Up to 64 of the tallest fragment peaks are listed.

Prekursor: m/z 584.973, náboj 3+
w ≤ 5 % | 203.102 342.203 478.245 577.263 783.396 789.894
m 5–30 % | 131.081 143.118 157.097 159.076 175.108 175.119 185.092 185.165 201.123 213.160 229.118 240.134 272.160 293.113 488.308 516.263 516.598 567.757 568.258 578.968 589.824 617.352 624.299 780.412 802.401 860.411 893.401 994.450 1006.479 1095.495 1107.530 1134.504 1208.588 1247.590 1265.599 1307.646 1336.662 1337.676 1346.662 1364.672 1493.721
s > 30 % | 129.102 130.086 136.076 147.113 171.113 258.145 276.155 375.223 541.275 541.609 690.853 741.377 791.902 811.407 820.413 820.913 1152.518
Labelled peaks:
| m/z | ion |
|---|---|
| 147.113 | y1 +K |
| 276.155 | y2 +E |
| 375.223 | y3 +V |
| 488.308 | y4 +I |
| 617.352 | y5 +E |
| 780.412 | y6 +Y |
| 589.824 | y9^2 +RIE |
| 690.853 | y11^2 +SD |
| 741.377 | y12^2 +T |
| 791.902 | y13^2 +T |
| 820.413 | y14^2 +G |
| 171.113 | b2 +LG |
| 272.160 | b3 +T |
| 1265.599 | b11 |
| 129.102 | y1-H2O |
| 130.086 | y1-NH3 |
| 258.145 | y2-H2O |
| 811.407 | y14-H2O^2 |
| 478.245 | b9-H2O^2 |
| 1247.590 | b11-H2O |
| 624.299 | b11-H2O^2 |
| 143.118 | a2 |
| 578.968 | precursor-H2O^3 |
| 131.081 | internal GT-CO |
| 159.076 | internal GT |
| 175.108 | internal TT-CO |
| 185.092 | internal TT-H2O |
| 185.165 | internal IV-CO |
| 201.123 | internal VE-CO |
| 203.102 | internal TT |
| 213.160 | internal IV |
| 229.118 | internal VE |
| 293.113 | internal EY |
| 342.203 | internal EIV |
| 136.076 | Y immonium |
| 820.913 | y14^2 M+1 |
Match: LGTTSDRIEYEIVEK
Conf.: 99%
Chemical formula: C76H125N19O28
Calculated monoisotopic mass: 1751.8941 Da
Intensity explained: 74%
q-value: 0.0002
Precursor neutral mass: 1751.897 Da

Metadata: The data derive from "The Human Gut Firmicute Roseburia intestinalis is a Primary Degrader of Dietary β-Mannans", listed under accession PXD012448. The analysed material came from Roseburia intestinalis L1-82. Experimental condition: strain: L1-82; genome: PRJNA30005; medium: YCFA with 0.5% acetylated galactoglucomannan; time: mid-exponential phase. Proteolysis: trypsin. The fragmentation method was HCD, and the measurements were made on Q Exactive.